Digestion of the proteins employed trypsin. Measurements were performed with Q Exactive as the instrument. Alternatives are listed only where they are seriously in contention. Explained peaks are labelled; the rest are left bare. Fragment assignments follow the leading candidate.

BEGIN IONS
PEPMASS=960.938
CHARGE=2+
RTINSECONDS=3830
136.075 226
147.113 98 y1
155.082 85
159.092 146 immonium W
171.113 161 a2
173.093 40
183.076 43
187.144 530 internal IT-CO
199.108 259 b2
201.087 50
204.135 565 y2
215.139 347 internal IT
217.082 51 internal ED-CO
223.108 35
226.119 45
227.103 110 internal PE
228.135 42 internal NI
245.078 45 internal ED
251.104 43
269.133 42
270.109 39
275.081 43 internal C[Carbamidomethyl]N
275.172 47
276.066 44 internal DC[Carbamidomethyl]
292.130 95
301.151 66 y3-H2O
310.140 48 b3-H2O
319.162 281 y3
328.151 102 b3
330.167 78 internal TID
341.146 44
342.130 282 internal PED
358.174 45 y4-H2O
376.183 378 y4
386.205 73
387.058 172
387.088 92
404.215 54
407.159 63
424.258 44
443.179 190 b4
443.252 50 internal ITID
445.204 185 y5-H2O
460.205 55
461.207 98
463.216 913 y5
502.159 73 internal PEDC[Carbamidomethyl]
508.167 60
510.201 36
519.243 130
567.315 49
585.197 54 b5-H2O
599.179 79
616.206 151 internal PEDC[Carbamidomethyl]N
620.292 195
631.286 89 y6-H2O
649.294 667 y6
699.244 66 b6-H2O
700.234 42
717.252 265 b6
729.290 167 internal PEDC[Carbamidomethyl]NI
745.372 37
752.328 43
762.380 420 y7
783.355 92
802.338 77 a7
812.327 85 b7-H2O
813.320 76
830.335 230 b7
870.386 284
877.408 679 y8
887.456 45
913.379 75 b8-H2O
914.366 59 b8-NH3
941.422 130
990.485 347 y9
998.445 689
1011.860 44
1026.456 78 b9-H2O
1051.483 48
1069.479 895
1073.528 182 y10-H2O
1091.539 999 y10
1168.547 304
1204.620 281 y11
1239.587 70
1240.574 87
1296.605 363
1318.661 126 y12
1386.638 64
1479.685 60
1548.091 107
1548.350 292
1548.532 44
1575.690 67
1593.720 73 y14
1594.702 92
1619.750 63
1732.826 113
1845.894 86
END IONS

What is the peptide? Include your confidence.
TPEDC[Carbamidomethyl]NITIDLWSGN[Deamidated]GK
P(correct): 99%

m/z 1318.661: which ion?
That's y12 at m/z 1318.661, in other words the last 12 residues (NITIDLWSGNGK), charge 1+.